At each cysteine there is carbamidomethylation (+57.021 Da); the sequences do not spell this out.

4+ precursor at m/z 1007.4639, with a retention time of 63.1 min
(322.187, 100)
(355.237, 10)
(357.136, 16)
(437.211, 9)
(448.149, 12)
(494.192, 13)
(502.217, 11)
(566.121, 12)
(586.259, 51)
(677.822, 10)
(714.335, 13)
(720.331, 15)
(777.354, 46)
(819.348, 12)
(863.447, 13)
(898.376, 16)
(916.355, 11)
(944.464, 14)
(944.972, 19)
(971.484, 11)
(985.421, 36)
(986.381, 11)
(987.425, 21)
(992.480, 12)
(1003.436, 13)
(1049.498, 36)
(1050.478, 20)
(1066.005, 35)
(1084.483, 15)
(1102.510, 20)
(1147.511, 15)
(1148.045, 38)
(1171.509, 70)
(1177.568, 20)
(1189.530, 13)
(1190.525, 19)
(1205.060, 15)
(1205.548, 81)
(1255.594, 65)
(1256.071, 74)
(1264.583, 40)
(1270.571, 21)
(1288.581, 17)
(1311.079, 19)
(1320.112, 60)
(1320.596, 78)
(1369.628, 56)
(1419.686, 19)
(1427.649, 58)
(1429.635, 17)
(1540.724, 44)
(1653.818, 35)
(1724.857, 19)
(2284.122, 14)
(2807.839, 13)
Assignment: SPHWGSTYSVSVVETDYDQYALLYSQGSKGPGEDFR isolated at M+1
Assignment confidence: 65%
Other possibilities: SPHWGSTYSVSVVETDYDQ[Deamidated]YALLYSQGSKGPGEDFR - 15%
Measured neutral mass: 4025.826 Da (M+1 peak)
Marked peaks (first sequence): y2 322.187, y3 437.211, b9++ 502.217, b11-H2O++ 586.259, y13++ 714.335, y6 720.331, y7 777.354, b8-H2O 898.376, y17++ 944.464, y17++ 13C 944.972, b9-H2O 985.421, y9 992.480, b9 1003.436, y10 1049.498, y19++ 1066.005, b10-H2O 1084.483, b10 1102.510, b11-H2O 1171.509, y11 1177.568, b11 1189.530, b11 13C 1190.525, y21++ 1205.060, y22++ 1255.594, y12 1264.583, b12-H2O 1270.571, b12 1288.581, y23-H2O++ 1311.079, y23++ 1320.112, y24++ 1369.628, y13 1427.649, y14 1540.724, y15 1653.818, y16 1724.857

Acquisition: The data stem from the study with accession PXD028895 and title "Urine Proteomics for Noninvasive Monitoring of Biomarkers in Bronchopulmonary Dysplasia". This one is from Homo sapiens. Recorded for this sample: material: urine; time: within 72 hours of birth; extract: MStern Blotting tryptic digest. The peptides result from digestion with trypsin. Precursors were fragmented using HCD; instrument: Q Exactive.